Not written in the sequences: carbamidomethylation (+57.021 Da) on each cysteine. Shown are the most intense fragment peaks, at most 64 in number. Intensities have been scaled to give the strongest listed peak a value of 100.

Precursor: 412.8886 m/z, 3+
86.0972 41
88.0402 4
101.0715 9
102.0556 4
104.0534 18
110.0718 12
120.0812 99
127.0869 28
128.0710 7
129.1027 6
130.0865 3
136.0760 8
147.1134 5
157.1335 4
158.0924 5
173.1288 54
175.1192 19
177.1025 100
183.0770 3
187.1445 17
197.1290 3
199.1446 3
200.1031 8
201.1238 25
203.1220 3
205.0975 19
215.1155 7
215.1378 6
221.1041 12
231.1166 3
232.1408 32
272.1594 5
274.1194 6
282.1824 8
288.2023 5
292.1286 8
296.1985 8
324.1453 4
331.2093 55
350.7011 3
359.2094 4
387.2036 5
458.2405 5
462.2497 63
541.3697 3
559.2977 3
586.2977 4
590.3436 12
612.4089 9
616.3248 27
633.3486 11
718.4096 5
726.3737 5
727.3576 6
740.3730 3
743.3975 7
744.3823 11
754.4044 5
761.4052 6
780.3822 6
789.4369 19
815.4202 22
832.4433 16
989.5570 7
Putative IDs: {"GFSLAQK(carb)MVGR": "90%"}
Mods: carbamylation on K7
Elemental formula: C53H89N17O15S
Monoisotopic mass: 1235.6445 Da
Precursor error: -0.4 ppm
Protein: Aconitate hydratase B (acnB, A0A3R9FVS6)
Measured neutral mass: 1235.644 Da
Order not shown by the fragments: G1-F2
Annotation: 175.12 (y1) | 232.14 (y2) | 331.21 (y3) | 462.25 (y4) | 633.35 (y5) | 761.41 (y6) | 832.44 (y7) | 205.10 (b2) | 292.13 (b3) | 158.09 (y1-NH3) | 215.12 (y2-NH3) | 616.32 (y5-NH3) | 744.38 (y6-NH3) | 815.42 (y7-NH3) | 274.12 (b3-H2O) | 387.20 (b4-H2O) | 458.24 (b5-H2O) | 586.30 (b6-H2O) | 177.10 (a2) | 173.13 (internal SL-CO) | 200.10 (internal AQ) | 201.12 (internal SL) | 203.12 (internal MV-CO) | 231.12 (internal MV) | 272.16 (internal SLA) | 86.10 (immonium L/I) | 101.07 (immonium Q) | 104.05 (immonium M) | 120.08 (immonium F)

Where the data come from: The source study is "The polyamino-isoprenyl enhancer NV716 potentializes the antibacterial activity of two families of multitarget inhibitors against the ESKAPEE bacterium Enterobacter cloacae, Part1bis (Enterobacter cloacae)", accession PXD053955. The origin of the sample is Enterobacter cloacae. Sample details: strain: ATCC 23355; material: cell lysate; extract: streptavidin enrichment of click-labelled proteins. For digestion, trypsin was used. Mass spectrometer: Q Exactive Plus. Fragment m/z values are singly charged equivalents where a charge could be assigned, and as recorded otherwise.